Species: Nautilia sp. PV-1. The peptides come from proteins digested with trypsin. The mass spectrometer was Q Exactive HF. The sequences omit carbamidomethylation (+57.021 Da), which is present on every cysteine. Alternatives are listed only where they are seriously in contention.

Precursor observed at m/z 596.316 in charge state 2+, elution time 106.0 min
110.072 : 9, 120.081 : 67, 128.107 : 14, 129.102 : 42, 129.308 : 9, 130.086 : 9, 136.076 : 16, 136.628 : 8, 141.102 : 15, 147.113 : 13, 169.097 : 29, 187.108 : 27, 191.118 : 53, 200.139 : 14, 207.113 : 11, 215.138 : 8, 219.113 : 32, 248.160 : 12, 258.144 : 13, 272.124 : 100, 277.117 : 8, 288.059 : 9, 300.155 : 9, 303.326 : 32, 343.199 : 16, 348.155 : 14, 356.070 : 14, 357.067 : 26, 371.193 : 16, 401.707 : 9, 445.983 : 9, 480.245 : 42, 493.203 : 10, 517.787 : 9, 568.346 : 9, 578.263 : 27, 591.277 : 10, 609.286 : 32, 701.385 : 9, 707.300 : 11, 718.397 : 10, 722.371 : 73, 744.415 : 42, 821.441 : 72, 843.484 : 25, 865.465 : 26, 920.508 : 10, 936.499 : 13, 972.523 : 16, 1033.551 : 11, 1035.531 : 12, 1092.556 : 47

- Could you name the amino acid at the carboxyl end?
  Lysine, written K.

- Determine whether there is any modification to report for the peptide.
  No, there is none to report.

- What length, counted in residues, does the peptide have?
  Residues: 11.

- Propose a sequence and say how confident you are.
  1) VGDVVLEGFEK (99%)

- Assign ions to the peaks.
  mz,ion
272.124,b3
722.371,y6
821.441,y7
120.081,immonium F
1092.556,y10
480.245,y4
129.102,a2
609.286,y5
371.193,b4
343.199,a4
147.113,y1
258.144,y2-H2O
1035.531,y9
920.508,y8
591.277,y5-H2O
300.155,internal LEG
130.086,y1-NH3
277.117,internal FE

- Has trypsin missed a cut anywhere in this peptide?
  Count: 0.

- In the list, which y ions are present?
  y1, y4, y5, y6, y7, y8, y9 and y10.

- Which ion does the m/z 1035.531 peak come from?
  It is y9 at m/z 1035.531: the last 9 residues (DVVLEGFEK), charge 1+.